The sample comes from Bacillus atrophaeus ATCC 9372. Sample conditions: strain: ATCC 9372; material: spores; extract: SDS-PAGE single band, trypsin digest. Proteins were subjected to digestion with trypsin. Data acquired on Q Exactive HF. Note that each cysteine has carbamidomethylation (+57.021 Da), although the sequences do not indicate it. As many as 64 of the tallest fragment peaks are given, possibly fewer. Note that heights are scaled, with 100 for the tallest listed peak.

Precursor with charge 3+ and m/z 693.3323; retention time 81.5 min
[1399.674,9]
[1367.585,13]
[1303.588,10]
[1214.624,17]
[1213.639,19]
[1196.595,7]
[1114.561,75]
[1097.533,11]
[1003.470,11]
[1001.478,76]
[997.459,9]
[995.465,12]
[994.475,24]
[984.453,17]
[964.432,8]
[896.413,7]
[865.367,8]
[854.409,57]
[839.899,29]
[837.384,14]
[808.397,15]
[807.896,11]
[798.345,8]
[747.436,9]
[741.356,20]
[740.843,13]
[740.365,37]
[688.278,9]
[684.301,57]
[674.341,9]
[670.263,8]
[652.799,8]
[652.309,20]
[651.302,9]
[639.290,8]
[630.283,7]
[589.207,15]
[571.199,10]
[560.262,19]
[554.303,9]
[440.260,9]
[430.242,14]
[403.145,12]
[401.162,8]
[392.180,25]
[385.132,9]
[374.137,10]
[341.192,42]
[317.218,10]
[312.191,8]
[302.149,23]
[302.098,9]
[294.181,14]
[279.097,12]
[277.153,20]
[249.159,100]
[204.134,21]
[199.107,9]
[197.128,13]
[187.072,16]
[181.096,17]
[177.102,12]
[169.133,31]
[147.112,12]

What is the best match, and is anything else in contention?
LYDATDGEVLFNGENVHGK, confident

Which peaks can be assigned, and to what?
147.112 (y1) | 187.072 (int(DA)) | 204.134 (y2) | 249.159 (a2) | 277.153 (b2) | 279.097 (int(YD)) | 302.098 (int(DGE)) | 341.192 (y3) | 392.180 (b3) | 403.145 (int(DATD)) | 440.260 (y4) | 554.303 (y5) | 740.365 (y7) | 837.384 (y8-NH3) | 854.409 (y8) | 964.432 (b9) | 984.453 (y9-NH3) | 1001.478 (y9) | 1097.533 (y10-NH3) | 1114.561 (y10) | 1196.595 (y11-NH3) | 1213.639 (y11)